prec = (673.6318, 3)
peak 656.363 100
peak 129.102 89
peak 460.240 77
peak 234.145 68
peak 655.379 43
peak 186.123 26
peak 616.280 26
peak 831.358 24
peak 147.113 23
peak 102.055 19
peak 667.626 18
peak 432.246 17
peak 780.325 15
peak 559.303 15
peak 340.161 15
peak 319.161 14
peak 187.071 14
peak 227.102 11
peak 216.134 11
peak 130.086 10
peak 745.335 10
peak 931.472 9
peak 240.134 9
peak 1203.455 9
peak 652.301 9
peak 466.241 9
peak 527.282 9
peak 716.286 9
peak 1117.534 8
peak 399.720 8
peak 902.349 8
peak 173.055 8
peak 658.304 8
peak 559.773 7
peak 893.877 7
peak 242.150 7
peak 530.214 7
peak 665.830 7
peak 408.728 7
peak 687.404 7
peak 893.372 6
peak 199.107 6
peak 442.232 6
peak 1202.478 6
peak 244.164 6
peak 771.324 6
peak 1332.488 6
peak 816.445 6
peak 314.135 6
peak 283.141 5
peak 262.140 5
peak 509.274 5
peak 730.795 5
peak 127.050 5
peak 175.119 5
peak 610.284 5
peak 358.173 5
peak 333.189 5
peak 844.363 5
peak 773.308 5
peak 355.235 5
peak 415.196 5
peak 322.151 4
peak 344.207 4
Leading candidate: GDGKGDGEGEGEDEKVPESK - near certain, 99%
PTMs: none | Chemical formula: C80H127N23O38 | Share of listed intensity explained: 69% | Bond coverage: 14 of 19 | Species: Marchantia polymorpha | Measured neutral mass: 2017.874 Da
Annotation: {"147.11": "y1", "234.15": "y2", "460.24": "y4", "559.30": "y5", "687.40": "y6", "344.21": "y6^2", "816.45": "y7", "408.73": "y7^2", "931.47": "y8", "466.24": "y8^2", "1117.53": "y10", "652.30": "y12^2", "745.34": "y14^2", "831.36": "y16^2", "616.28": "y18^3", "173.06": "b2", "358.17": "b4", "415.20": "b5", "530.21": "b6", "716.29": "b8", "773.31": "b9", "902.35": "b10", "1203.46": "b13", "1332.49": "b14", "730.80": "b15^2", "780.33": "b16^2", "893.37": "b18^2", "129.10": "y1-H2O", "130.09": "y1-NH3", "216.13": "y2-H2O", "442.23": "y4-H2O", "399.72": "y7-H2O^2", "340.16": "b4-H2O", "771.32": "b16-H2O^2", "667.63": "parent-H2O^3", "186.12": "internal GK", "187.07": "internal GE", "199.11": "internal PE-CO", "227.10": "internal PE", "314.14": "internal PES", "102.06": "imm E", "893.88": "b18^2 isotope"}

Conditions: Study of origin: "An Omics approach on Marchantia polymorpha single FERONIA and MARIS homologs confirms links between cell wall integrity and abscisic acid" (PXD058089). Species: Marchantia polymorpha. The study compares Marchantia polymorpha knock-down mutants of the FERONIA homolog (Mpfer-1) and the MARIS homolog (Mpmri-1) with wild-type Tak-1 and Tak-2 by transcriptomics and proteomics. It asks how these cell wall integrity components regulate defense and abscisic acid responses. Sample details: run type: fraction series; material: thallus with rhizoids; pooled conditions: Tak-1, Tak-2, Mpfer-1, Mpmri-1; extract: strong cation exchange fractionation; fraction: SCX fraction 5. Cleavage enzyme: trypsin. Acquired on Q Exactive Plus with HCD.